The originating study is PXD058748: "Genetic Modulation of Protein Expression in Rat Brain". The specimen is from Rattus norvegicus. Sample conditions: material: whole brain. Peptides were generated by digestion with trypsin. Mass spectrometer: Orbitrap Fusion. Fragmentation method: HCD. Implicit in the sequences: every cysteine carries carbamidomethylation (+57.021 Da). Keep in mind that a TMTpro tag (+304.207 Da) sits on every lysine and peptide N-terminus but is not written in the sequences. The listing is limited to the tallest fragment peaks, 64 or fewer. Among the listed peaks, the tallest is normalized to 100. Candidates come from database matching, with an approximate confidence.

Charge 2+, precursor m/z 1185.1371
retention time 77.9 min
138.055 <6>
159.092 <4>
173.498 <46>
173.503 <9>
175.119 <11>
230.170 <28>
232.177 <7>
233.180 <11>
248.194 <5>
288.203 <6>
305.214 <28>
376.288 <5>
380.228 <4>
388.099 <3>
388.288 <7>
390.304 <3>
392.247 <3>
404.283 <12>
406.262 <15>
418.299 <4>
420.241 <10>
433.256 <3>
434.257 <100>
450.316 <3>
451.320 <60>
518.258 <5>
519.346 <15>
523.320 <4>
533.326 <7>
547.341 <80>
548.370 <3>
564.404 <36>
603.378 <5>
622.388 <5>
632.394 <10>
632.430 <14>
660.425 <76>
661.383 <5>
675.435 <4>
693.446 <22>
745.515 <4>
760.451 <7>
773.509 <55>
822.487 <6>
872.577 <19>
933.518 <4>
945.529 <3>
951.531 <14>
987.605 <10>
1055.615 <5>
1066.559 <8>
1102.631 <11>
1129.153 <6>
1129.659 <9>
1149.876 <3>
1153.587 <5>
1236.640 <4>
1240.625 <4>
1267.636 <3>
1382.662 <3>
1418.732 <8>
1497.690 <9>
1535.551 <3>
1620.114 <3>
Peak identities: 451.320 y1 +K, 564.404 y2 +L, 693.446 y3 +E, 822.487 y4 +E, 951.531 y5 +E, 1066.559 y6 +D, 1153.587 y7 +S, 1267.636 y8 +N, 1382.662 y9 +D, 1497.690 y10 +D, 434.257 b1 +E, 547.341 b2 +I, 660.425 b3 +I, 773.509 b4 +L, 872.577 b5 +V, 987.605 b6 +D, 1102.631 b7 +D, 1418.732 b10 +NSD, 675.435 y3-H2O, 933.518 y5-H2O, 406.262 a1, 519.346 a2, 632.430 a3, 745.515 a4, 305.214 intact tag
Best candidate: EIILVDDNSDEEELK
Match confidence: very strong
PTMs: only the fixed ones; Chemical formula: C90[13C]14H171N19[15N]4O38; Explained intensity: 68%; Bond coverage: 14 of 14; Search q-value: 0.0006; Measured neutral mass: 2368.260 Da; Residues whose order the peaks leave open: none